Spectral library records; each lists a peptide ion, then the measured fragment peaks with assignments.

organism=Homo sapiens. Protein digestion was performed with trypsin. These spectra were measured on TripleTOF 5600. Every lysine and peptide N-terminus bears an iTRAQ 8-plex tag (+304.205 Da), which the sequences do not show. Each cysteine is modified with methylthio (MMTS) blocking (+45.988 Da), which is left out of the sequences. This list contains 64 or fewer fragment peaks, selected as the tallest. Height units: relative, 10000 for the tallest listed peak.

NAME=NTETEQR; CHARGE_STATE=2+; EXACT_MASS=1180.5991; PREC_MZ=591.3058
MZ,norm. int.,annotation
1181.60,10000,precursor
1041.51,120,
1040.49,280,
1037.51,795,
1035.51,465,
1033.49,246,
1019.53,215,
1018.47,172,
1007.46,172,
963.42,517,
879.41,331,
878.45,414,
877.40,1625,
862.39,185,
860.39,265,
859.40,129,
851.43,155,
833.37,129,
763.36,549,y6
750.40,193,b4
732.38,194,b4-H2O
662.29,129,
649.35,551,b3
621.34,129,a3
589.46,132,
582.80,433,precursor-NH3++
533.29,486,
533.24,391,
520.29,258,b2
492.29,172,
420.28,172,
419.25,1050,b1
418.25,129,
397.18,215,
381.16,172,
345.12,129,
303.18,2036,y2
286.15,431,y2-NH3
269.12,256,
268.14,259,
252.11,173,
221.08,172,
219.20,172,
203.18,261,
201.18,735,
175.12,560,
158.09,215,y1-NH3
147.11,215,
143.10,258,
Certainty: probable, 95%